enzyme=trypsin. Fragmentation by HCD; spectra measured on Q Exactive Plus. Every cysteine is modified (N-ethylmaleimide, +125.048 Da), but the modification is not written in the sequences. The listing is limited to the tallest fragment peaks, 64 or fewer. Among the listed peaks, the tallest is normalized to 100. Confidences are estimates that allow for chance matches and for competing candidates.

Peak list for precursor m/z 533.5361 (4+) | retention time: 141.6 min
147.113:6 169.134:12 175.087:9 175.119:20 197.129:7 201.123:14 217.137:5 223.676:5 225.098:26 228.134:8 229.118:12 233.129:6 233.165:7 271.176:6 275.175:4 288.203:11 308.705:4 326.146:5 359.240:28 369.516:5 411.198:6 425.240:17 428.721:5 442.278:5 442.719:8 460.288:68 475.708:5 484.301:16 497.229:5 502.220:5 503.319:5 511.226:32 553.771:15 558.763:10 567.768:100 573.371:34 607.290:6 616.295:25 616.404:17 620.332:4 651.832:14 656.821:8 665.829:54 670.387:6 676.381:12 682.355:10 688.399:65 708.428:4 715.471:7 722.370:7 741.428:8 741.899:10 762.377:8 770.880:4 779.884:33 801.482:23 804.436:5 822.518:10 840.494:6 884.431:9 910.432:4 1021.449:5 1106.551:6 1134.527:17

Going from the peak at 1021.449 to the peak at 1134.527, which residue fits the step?
The spacing of 113.078 matches leucine or isoleucine (L/I), whose residue mass is 113.084.

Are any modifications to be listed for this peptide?
None to report.

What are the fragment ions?
175.12  y1 +R
288.20  y2 +L
359.24  y3 +A
460.29  y4 +T
573.37  y5 +I
688.40  y6 +D
801.48  y7 +L
225.10  b2 +SH
326.15  b3 +T
475.71  b8^2
1021.45  b9 +A
511.23  b9^2
1134.53  b10 +L
567.77  b10^2
616.30  b11^2 +P
411.20  b11^3
665.83  b12^2 +V
722.37  b13^2 +L
779.88  b14^2 +D
271.18  y2-NH3
442.28  y4-H2O
670.39  y6-H2O
502.22  b9-H2O^2
558.76  b10-H2O^2
607.29  b11-H2O^2
656.82  b12-H2O^2
770.88  b14-H2O^2
169.13  int. PV-CO
197.13  int. PV
201.12  int. LD-CO
229.12  int. LD
425.24  int. PVLD

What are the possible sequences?
SHTSEHRDALPVLDITALR
Match confidence: 0.99

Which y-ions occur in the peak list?
y1, y2, y3, y4, y5, y6 and y7.

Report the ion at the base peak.
The signal at m/z 567.768 corresponds to b10^2, namely the first 10 residues (SHTSEHRDAL), charge 2+.

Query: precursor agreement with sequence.
Since the calculated m/z is 533.5368, the error works out to -1.3 ppm.